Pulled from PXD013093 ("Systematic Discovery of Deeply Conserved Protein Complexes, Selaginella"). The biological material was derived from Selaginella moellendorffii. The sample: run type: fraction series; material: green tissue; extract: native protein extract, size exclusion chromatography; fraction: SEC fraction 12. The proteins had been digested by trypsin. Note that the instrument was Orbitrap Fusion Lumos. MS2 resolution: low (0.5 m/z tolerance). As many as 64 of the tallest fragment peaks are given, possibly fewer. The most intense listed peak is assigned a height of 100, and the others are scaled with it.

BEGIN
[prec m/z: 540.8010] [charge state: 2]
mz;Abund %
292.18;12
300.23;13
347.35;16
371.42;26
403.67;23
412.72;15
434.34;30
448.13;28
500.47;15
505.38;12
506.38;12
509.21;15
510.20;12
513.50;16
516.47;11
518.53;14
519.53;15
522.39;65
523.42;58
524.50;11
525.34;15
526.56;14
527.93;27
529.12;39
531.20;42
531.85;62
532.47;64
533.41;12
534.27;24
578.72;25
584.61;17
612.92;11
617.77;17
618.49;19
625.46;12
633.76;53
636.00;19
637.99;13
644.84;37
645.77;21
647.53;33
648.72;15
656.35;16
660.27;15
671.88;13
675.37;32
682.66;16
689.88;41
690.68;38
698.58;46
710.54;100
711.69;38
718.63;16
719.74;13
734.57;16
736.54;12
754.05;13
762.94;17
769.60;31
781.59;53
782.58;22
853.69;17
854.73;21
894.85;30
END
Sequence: ADIAYLSSLK [near certain]
Chemical formula: C49H81N11O16
Calculated monoisotopic mass: 1079.5863 Da
Precursor error: +1.1 ppm
Matched intensity: 32%
Neutral mass: 1079.587 Da
Stretches of unproven order: A1-D2, S8-K10
Peaks accounted for: 347.35 y3+; 434.34 y4+; 710.54 y6+; 781.59 y7+; 894.85 y8+; 448.13 y8++; 300.23 b3+; 371.42 b4+; 534.27 b5+; 647.53 b6+; 734.57 b7+; 516.47 b5-H2O+; 531.85 parent-H2O++; 648.72 b6+ isotope; 711.69 y6+ isotope; 782.58 y7+ isotope